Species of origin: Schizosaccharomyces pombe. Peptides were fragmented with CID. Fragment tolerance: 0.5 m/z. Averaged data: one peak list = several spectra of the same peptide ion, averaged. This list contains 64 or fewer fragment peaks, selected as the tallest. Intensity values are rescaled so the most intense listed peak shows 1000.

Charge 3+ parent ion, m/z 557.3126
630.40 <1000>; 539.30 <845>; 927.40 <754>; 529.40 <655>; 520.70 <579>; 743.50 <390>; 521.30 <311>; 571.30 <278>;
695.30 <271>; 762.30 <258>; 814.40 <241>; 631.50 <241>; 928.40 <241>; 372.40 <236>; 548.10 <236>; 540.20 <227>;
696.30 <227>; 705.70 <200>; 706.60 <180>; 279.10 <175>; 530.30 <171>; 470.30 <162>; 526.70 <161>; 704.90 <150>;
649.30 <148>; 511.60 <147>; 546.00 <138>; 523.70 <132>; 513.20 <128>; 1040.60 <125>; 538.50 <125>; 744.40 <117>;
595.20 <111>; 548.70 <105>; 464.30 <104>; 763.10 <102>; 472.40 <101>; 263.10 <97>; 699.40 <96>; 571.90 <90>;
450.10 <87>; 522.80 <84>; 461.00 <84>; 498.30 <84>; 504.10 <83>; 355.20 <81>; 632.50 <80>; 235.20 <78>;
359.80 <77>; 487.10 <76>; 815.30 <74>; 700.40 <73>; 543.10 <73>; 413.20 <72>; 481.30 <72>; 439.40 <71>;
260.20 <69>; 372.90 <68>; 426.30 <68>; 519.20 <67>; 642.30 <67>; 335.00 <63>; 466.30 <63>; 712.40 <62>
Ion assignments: 235.20: a2, 260.20: y2, 263.10: b2, 372.40: y7++, 464.30: b7++, 472.40: y4, 520.70: b8++, 529.40: y5, 530.30: y5 iso1, 571.30: b9++, 630.40: y6, 631.50: y6 iso1, 649.30: b11++, 699.40: b5, 743.50: y7, 744.40: y7 iso1, 814.40: b6, 815.30: b6 iso1, 927.40: b7, 928.40: b7 iso1, 1040.60: b8
Top hit: YVC(cam)LYDIITGVLIK
Assignment confidence: 0.99
Formula: C79H128N16O21S | Monoisotopic mass: 1668.9161 Da | Explained intensity: 49% | Backbone bonds with an ion: 9 of 13 | Source protein: Periodic tryptophan protein 2 homolog (SPBC713.04c, Q9C1X1) | Position in protein: 594-607